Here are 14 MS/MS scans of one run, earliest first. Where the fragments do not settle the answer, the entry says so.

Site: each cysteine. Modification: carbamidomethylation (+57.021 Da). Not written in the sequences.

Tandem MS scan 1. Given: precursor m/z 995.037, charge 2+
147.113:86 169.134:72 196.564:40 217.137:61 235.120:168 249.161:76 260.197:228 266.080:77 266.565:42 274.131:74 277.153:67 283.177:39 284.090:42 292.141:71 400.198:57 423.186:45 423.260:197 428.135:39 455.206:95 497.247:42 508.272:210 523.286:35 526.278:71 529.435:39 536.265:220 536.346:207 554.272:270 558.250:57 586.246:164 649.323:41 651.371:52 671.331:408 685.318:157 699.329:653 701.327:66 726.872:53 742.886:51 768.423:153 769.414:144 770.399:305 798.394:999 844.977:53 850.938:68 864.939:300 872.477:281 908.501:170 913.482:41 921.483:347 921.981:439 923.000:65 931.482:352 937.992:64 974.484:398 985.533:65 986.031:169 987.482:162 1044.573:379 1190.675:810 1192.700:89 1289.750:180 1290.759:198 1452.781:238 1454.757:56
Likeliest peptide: IMGPHYVPGKKEDLYLK isolated at M+1 [high, 99%]
Protein match: Tr-type G domain-containing protein (NEMVEDRAFT_v1g162182, A7RSB9); Precursor neutral mass: 1988.059 Da (M+1 peak)
Peak annotations:
b7: 798.39
y10: 1190.68
b6: 699.33
b16^2 iso1: 921.98
a6: 671.33
b16^2: 921.48
a7: 770.40
b15^2: 864.94
y15^2: 872.48
y2: 260.20
b5: 536.27
a5: 508.27
y4: 536.35
y11 iso1: 1290.76
y3: 423.26
y11: 1289.75
y7: 908.50
parent-NH3^2: 986.03
int(PH): 235.12
int(GPHY): 455.21
y1: 147.11
int(LY-CO): 249.16
int(GPH): 292.14
int(LY): 277.15
parent-H2O^2: 985.53
y16^2: 937.99
a2: 217.14
int(HYV): 400.20
b13^2: 726.87
y5: 651.37
int(PHYV): 497.25
int(PGK): 283.18

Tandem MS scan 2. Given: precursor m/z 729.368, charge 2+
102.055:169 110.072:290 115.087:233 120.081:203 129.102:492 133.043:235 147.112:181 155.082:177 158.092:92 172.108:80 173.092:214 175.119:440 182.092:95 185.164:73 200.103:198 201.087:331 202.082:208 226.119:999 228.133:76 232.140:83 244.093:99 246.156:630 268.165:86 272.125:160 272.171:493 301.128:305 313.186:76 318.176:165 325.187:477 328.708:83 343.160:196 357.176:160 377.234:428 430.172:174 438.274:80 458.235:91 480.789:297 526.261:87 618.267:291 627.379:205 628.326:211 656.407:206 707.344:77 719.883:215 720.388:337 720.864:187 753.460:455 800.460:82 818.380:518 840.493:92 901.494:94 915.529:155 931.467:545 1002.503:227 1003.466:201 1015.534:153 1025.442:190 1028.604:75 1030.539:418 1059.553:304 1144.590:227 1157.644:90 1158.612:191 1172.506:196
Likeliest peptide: SNPQVISLCPDAR isolated at M+1 [high, 99%]
Protein match: Dynein heavy chain 1, axonemal (NEMVEDRAFT_v1g60046, A7S0X9); Precursor neutral mass: 1456.721 Da (M+1 peak)
Peak annotations:
y2: 246.16
y8: 931.47
y7: 818.38
int(PQV): 325.19
y1: 175.12
y9: 1030.54
y5: 618.27
immonium C(cam): 133.04
y11^2: 628.33
b2: 202.08
y6-H2O^2: 357.18
y1-NH3: 158.09
y4: 458.24
b5: 526.26
int(PQVI): 438.27

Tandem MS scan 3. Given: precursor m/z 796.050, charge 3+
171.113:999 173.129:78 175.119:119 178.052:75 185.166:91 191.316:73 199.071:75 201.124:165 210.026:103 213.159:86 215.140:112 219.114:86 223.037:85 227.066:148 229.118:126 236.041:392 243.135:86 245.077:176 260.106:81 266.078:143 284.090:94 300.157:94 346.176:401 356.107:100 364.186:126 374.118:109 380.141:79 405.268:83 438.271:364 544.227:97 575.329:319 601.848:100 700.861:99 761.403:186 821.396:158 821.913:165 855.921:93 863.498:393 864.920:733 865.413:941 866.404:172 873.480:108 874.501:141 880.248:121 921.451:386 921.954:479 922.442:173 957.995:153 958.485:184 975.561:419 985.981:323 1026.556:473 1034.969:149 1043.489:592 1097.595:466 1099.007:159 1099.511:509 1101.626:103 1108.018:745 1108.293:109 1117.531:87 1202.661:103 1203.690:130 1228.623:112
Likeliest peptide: AVEDEISNECHNLLWHYKK isolated at M+1 [high, 99%]
Protein match: Golgi apparatus protein 1 (NEMVEDRAFT_v1g81294, A7RHA9); Precursor neutral mass: 2385.128 Da (M+1 peak)
Peak annotations:
b2: 171.11
y17^2: 1108.02
y13^2: 864.92
y16^2: 1043.49
y17-NH3^2: 1099.51
y14^2 iso1: 921.95
y14^2: 921.45
y3: 438.27
y15^2: 985.98
y4: 575.33
y5: 761.40
int(ED): 245.08
int(IS): 201.12
y17-H2O^2: 1099.01
y12^2: 821.40
y16-NH3^2: 1034.97
int(ED-H2O): 227.07
y6: 874.50
int(VE): 229.12
int(EI-CO): 215.14
int(EDE): 374.12
y8: 1101.63
int(EDE-H2O): 356.11
b5: 544.23
b3: 300.16
y13-H2O^2: 855.92
int(EI): 243.14
int(IS-CO): 173.13

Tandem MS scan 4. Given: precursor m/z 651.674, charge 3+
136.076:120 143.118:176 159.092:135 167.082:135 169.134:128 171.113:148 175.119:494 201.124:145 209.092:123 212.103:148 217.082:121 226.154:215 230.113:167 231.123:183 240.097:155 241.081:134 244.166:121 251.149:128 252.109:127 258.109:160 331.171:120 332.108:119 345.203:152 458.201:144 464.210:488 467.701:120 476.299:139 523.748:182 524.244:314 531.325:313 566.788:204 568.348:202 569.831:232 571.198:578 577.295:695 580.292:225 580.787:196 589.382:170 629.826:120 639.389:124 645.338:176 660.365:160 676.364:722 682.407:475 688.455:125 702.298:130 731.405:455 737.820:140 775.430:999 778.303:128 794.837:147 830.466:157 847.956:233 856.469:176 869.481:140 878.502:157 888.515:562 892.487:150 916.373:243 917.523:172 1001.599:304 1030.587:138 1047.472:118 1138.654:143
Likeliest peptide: QESEDPKHLIVVLSSDR isolated at M+1 [high, 99%]
Protein match: ATP synthase subunit gamma (NEMVEDRAFT_v1g239595, A7RNI6); Precursor neutral mass: 1952.000 Da (M+1 peak)
Peak annotations:
y7: 775.43
y6: 676.36
y5: 577.30
b5-H2O: 571.20
y8: 888.52
y1: 175.12
y4: 464.21
y12^2: 682.41
y13-NH3^2: 731.41
b9-NH3^2: 524.24
y9: 1001.60
y15^2: 847.96
y10^2: 569.83
b10-H2O^2: 580.29
int(PK): 226.15
b10-NH3^2: 580.79
b9-H2O^2: 523.75
parent-H2O^3: 645.34
int(PKHLI): 589.38
a2: 230.11
b2: 258.11
b2-H2O: 240.10
int(LS): 201.12
y10: 1138.65
int(PKHL): 476.30
b2-NH3: 241.08
int(HL): 251.15
int(PKHLIV): 688.46
int(ES): 217.08
b11-H2O^2: 629.83
b8-NH3^2: 467.70
int(SED): 332.11
b9-NH3: 1047.47

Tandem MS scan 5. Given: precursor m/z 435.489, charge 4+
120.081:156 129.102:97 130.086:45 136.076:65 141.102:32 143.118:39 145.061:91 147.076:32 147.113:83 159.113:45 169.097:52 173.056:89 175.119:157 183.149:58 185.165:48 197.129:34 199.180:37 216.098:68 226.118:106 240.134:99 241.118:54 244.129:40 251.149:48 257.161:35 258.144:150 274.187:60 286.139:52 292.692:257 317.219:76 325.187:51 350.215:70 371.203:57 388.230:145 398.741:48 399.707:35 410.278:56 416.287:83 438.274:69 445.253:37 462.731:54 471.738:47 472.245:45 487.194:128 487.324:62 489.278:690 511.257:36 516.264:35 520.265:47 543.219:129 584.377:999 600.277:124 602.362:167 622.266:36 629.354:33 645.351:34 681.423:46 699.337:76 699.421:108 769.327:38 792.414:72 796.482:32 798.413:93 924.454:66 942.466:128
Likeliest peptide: GSVVLHSFDPPITNVR isolated at M+1 [high, 99%]
Precursor neutral mass: 1737.927 Da (M+1 peak)
Peak annotations:
y4: 489.28
y5: 602.36
y1: 175.12
immonium F: 120.08
y3: 388.23
int(HSFD): 487.19
b9: 942.47
y6: 699.42
b3-H2O: 226.12
b2: 145.06
y6^2: 350.22
b5-H2O: 438.27
int(TN): 216.10
b9-H2O: 924.45
y2: 274.19
y3-NH3: 371.20
b9-H2O^2: 462.73
b4-H2O: 325.19
int(LH): 251.15
y7^2: 398.74
b9^2: 471.74
b10^2: 520.27
b3: 244.13
b10-H2O^2: 511.26
y2-NH3: 257.16

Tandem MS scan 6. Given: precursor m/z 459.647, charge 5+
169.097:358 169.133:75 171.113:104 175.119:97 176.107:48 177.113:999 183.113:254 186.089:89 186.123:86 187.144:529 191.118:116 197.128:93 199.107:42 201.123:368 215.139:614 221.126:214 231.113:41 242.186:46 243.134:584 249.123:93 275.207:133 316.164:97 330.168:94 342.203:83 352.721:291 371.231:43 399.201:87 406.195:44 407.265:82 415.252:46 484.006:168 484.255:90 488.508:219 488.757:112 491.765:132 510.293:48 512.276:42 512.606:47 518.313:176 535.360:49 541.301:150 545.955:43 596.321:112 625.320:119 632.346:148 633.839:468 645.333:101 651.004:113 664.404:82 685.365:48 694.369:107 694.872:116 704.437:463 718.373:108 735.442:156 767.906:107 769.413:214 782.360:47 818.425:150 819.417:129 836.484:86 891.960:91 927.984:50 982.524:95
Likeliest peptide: IEVPAFTFGKDNHTAEFLKK isolated at M+2 [high, 99%]
Protein match: Elongation factor 1-gamma (NEMVEDRAFT_v1g178546, A7RIW1); Precursor neutral mass: 2293.199 Da (M+2 peak)
Peak annotations:
a2: 215.14
b2: 243.13
y6: 735.44
y14^2: 818.43
y2: 275.21
y12^2 iso1: 694.87
y17^3: 651.00
y13^2: 767.91
y12^2: 694.37
int(PAF): 316.16
y15^2: 891.96
y7: 836.48
b3: 342.20
y5: 664.40
y4: 535.36
b5: 510.29
y12-H2O^2: 685.37
y13^3 iso1: 512.61
y14^3: 545.96
y13^3: 512.28

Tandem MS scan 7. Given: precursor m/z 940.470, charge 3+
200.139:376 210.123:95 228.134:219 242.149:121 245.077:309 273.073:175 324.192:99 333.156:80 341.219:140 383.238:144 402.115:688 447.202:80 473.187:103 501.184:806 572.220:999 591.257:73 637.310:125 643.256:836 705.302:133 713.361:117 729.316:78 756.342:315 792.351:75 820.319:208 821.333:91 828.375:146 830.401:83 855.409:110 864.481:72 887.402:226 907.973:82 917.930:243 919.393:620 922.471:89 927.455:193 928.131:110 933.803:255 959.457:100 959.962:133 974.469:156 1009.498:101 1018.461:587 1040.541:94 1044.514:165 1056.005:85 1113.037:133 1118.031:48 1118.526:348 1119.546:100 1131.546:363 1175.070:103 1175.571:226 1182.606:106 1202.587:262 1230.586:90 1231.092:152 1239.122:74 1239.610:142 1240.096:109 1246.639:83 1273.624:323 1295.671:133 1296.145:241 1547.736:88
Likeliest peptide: QVLQN(+0.98)FAVEIQADDKSELQYDHVK isolated at M+1 [low, 60%]; alternatively QVLQ(+0.98)NFAVEIQADDKSELQYDHVK isolated at M+1 [very low, 20%]
Precursor neutral mass: 2818.388 Da (M+1 peak)
Peak annotations for the leading candidate:
a2: 200.14
y9: 1118.53
y22^2: 1296.15
y20^2: 1175.57
b2: 228.13
y18^2: 1044.51
y21-NH3^2: 1231.09
y3: 383.24
y21^2: 1239.61
b3: 341.22
y16^2 iso1: 959.96
b6-H2O: 713.36
y16^2: 959.46
b3-NH3: 324.19
b2-H2O: 210.12
y21-H2O^2: 1230.59
y13: 1547.74
y10: 1246.64
y19^2: 1118.03

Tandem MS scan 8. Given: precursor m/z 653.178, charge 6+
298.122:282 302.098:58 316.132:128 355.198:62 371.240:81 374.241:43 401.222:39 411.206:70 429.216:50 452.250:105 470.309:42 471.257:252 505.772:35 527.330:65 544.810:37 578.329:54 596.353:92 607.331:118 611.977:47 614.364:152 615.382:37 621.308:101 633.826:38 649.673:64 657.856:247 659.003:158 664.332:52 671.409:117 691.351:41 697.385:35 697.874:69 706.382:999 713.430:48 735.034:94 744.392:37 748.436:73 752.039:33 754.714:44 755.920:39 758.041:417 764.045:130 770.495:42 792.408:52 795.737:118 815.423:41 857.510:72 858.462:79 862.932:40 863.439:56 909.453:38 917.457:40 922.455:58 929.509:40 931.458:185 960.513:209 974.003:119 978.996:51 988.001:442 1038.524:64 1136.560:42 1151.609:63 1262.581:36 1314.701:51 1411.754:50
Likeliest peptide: RTIVGSVSEFCLHHTHIPMSIVPPEKPDGLGFINK isolated at M+1 [high, 99%]
Protein match: UspA domain-containing protein (NEMVEDRAFT_v1g240837, A7RUT2); Precursor neutral mass: 3913.024 Da (M+1 peak)
Peak annotations:
y13^2: 706.38
b17^2: 988.00
int(PMS-H2O): 298.12
y13^3: 471.26
y12^2: 657.86
y9: 960.51
b16^2: 931.46
b17^3: 659.00
b6: 614.36
b20^3: 764.05
int(PMS): 316.13
int(PPEK): 452.25
b16^3: 621.31
b19^3: 735.03
b6-H2O: 596.35
b3: 371.24
y7: 748.44
y13-NH3^2: 697.87
b5: 527.33
y27^3: 1038.52
int(PEK): 355.20
b16-H2O^2: 922.46
b15^2 iso1: 863.44
y5: 578.33
int(PPEKPD): 664.33
y12: 1314.70
b17-H2O^2: 979.00
int(IPMS): 429.22
y13: 1411.75
b7: 713.43
y3: 374.24
b4: 470.31
b20-H2O^2: 1136.56
b18^3: 691.35
b15^2: 862.93
b9: 929.51
y14^2: 755.92
y10^2: 544.81

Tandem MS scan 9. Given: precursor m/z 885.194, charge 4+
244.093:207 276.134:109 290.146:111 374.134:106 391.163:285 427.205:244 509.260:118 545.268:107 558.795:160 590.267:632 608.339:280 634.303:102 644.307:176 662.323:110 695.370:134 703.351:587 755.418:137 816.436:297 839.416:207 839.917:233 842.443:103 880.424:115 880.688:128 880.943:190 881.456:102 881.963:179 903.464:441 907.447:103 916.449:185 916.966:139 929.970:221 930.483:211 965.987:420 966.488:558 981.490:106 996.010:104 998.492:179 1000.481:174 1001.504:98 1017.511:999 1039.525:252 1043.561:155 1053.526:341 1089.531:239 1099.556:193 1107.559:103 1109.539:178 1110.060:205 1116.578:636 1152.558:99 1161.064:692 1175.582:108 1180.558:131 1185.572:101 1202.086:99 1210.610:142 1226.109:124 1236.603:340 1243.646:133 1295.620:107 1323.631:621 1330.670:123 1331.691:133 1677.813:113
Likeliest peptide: ALDQIRDNYFSPKEPGVFQDVVNSLLYHDR isolated at M+2 [high, 99%]
Protein match: Alpha-1,4 glucan phosphorylase (NEMVEDRAFT_v1g246875, A7SR65); Precursor neutral mass: 3536.747 Da (M+2 peak)
Peak annotations:
y8: 1017.51
b20^2: 1161.06
y9: 1116.58
y4: 590.27
b11: 1323.63
y5: 703.35
b17^2 iso1: 966.49
y7: 903.46
b17^2: 965.99
b10: 1236.60
y6: 816.44
int(FQD): 391.16
int(PKEPGV): 608.34
b18^2: 1039.53
y3: 427.21
b9: 1089.53
b14^2 iso1: 839.92
y16^2: 929.97
int(DQ): 244.09
b14^2: 839.42
y9-NH3: 1099.56
b16^2: 916.45
y15^2 iso1: 881.96
int(PGVFQD): 644.31
y8-NH3: 1000.48
y9^2: 558.80
b21^2: 1210.61
y11: 1330.67
y8^2: 509.26
b14: 1677.81
y2: 290.15
b11^2: 662.32
int(FQ): 276.13
b9^2: 545.27
b24^3: 907.45
y15^2: 881.46
b20-NH3^2: 1152.56
b21-NH3^2: 1202.09

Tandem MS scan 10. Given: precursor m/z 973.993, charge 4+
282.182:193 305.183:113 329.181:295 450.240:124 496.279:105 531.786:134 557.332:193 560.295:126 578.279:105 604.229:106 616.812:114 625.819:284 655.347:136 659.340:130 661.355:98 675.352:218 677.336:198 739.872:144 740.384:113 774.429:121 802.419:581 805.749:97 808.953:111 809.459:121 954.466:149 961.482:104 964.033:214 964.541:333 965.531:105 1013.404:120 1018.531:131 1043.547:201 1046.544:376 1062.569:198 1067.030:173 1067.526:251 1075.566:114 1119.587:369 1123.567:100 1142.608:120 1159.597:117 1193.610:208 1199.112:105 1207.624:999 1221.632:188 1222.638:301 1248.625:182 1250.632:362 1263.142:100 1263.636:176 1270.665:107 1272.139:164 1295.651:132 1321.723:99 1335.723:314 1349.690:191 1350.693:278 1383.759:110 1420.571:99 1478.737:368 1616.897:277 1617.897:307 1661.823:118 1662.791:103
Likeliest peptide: TRPGAATFPFFGVEPAIVDEKGNELEGPCEGFLVIK isolated at M+1 [fairly high, 90%]
Protein match: acetate--CoA ligase (NEMVEDRAFT_v1g184779, A7S2B4); Precursor neutral mass: 3891.943 Da (M+1 peak)
Peak annotations:
y22^2: 1207.62
b8: 802.42
b10: 1046.54
y10: 1119.59
b14: 1478.74
b12: 1250.63
a12: 1222.64
b12^2: 625.82
b13 iso1: 1350.69
y19^2 iso1: 1067.53
b13^2: 675.35
b11: 1193.61
y9: 1062.57
int(PAI): 282.18
b13: 1349.69
y11: 1248.63
y23-NH3^2: 1263.64
y19^2: 1067.03
y23^2: 1272.14
b14^2: 739.87
b7: 655.35
y9^2: 531.79
y10^2: 560.30
b9^2: 450.24
a8: 774.43
y15: 1661.82
b12-H2O^2: 616.81
y22-NH3^2: 1199.11
int(PAIVD): 496.28
y20^2: 1123.57
y23-H2O^2: 1263.14

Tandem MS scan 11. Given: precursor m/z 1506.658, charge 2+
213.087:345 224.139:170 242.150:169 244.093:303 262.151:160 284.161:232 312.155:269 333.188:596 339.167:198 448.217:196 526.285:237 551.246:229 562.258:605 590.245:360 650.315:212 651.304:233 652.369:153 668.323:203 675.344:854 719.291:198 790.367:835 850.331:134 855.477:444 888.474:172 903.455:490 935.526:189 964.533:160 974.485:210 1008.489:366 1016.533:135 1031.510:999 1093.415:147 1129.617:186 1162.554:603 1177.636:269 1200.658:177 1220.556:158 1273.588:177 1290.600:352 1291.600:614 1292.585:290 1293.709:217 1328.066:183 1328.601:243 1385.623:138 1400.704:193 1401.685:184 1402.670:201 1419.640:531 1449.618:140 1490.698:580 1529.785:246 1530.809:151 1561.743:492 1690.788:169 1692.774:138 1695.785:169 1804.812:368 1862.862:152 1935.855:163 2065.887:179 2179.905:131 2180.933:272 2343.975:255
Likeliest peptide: ENLPDVYDEMNEAAEQMGALDINDASR isolated at M+2 [high, 98%]
Protein match: Density-regulated protein (NEMVEDRAFT_v1g185620, A7S4N9); Precursor neutral mass: 3011.301 Da (M+2 peak)
Peak annotations:
y10: 1031.51
y6: 675.34
y7: 790.37
y12 iso1: 1291.60
y5: 562.26
y11: 1162.55
y3: 333.19
y14: 1490.70
y13: 1419.64
y15: 1561.74
y8: 903.46
y17: 1804.81
int(PDVYD): 590.25
y12: 1290.60
int(PD): 213.09
b2: 244.09
int(PDV): 312.16
b6-NH3: 651.30
b5-H2O: 551.25
b6-H2O: 650.32
y9: 974.49
b6: 668.32
b3-H2O: 339.17
int(PDVYDE): 719.29
y4: 448.22
y12-NH3: 1273.59
y16: 1690.79
int(GAL): 242.15
y18: 1935.86
y2: 262.15
y20: 2179.91

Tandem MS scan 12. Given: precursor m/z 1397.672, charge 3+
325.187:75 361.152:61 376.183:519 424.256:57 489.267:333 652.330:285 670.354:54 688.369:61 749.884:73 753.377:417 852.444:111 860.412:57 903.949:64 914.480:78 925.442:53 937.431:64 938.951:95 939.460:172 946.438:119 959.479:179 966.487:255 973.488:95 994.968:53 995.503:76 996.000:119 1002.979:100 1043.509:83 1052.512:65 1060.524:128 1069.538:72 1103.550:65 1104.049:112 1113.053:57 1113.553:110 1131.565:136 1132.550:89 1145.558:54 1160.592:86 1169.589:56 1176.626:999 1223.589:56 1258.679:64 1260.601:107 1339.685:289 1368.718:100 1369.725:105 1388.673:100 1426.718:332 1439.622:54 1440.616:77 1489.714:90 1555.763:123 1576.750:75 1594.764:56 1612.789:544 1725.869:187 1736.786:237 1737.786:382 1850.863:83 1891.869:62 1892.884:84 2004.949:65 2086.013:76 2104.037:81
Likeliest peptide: NQSTSVDKVTAEQTSWELVCSLLGESYPINVTYIGDGK isolated at M+2 [fairly high, 90%]
Protein match: Propionyl-CoA carboxylase alpha chain, mitochondrial (NEMVEDRAFT_v1g171935, A7SLP5); Precursor neutral mass: 4189.994 Da (M+2 peak)
Peak annotations:
y11: 1176.63
y15: 1612.79
y4: 376.18
y7: 753.38
y5: 489.27
y13: 1426.72
y12: 1339.69
y6: 652.33
y9: 966.49
y16: 1725.87
b9: 959.48
b11: 1131.57
b10: 1060.52
y14: 1555.76
b17^2: 946.44
y8: 852.44
b11-H2O: 1113.55
b12: 1260.60
b13: 1388.67
b18^2: 1002.98
b14: 1489.71
b17 iso1: 1892.88
y19^2: 1043.51
b19: 2104.04
y19: 2086.01
b15: 1576.75
int(PIN): 325.19
b18: 2004.95
b19^2: 1052.51
b17-H2O^2: 937.43
b17: 1891.87
int(CSL): 361.15
int(PINVTY): 688.37
b8: 860.41
int(PINV): 424.26
y15-H2O: 1594.76
b22-H2O^2: 1223.59
y12^2: 670.35

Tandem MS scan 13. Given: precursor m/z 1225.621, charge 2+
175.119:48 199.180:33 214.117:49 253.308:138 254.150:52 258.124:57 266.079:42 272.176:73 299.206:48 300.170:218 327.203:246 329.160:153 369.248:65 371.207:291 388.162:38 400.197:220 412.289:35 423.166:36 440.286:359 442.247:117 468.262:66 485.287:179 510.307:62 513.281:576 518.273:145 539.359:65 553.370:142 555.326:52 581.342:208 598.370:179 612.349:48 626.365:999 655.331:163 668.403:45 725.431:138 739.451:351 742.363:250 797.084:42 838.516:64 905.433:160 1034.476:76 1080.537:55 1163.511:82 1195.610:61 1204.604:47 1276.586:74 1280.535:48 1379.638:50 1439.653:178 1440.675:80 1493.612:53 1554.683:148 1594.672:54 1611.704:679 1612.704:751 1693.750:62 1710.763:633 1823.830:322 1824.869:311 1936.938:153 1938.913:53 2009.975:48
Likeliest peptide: IWAAALIVGDYIEEYSHWNAK isolated at M+1 [high, 99%]
Precursor neutral mass: 2449.227 Da (M+1 peak)
Peak annotations:
b6: 626.37
y13 iso1: 1612.70
y13: 1611.70
y14: 1710.76
b5: 513.28
b7: 739.45
b3: 371.21
y6: 742.36
int(AAAL): 327.20
int(WAAA): 400.20
b2: 300.17
a5: 485.29
a6: 598.37
y11: 1439.65
y5: 655.33
y7: 905.43
int(WAA): 329.16
y16: 1936.94
y12: 1554.68
y4: 518.27
b4: 442.25
y9: 1163.51
y8: 1034.48
y10: 1276.59
a2: 272.18
int(AALI): 369.25
b8: 838.52
y14-NH3: 1693.75
int(WA): 258.12
y13-NH3: 1594.67
int(AAA): 214.12
int(YSH): 388.16

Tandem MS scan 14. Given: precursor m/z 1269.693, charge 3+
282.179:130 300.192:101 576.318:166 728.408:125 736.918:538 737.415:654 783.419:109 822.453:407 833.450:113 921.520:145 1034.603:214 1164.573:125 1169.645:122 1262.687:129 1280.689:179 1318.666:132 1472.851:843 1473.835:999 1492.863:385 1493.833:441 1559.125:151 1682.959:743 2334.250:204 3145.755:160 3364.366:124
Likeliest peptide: LVSMPFQQVLHVITSQDAQPLPNGGIIVFVMGQLK isolated at M+2 [fairly high, 85%]
Protein match: Nuclear transport factor 2 (NEMVEDRAFT_v1g111102, A7SAM4); Precursor neutral mass: 3806.057 Da (M+2 peak)
Peak annotations:
y14: 1472.85
y16: 1682.96
y14^2 iso1: 737.42
y14^2: 736.92
y7: 822.45
b13: 1492.86
y9: 1034.60
b11: 1280.69
y5: 576.32
y8: 921.52
b3-H2O: 282.18
b11-H2O: 1262.69
y14-NH3^2: 728.41
b3: 300.19

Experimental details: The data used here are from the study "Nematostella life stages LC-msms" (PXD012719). Species of origin: Nematostella vectensis. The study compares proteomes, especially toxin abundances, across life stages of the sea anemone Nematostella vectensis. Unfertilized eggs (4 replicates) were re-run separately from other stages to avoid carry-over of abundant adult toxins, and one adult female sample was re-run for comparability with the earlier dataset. The digestion used trypsin. Acquisition: HCD on Q Exactive.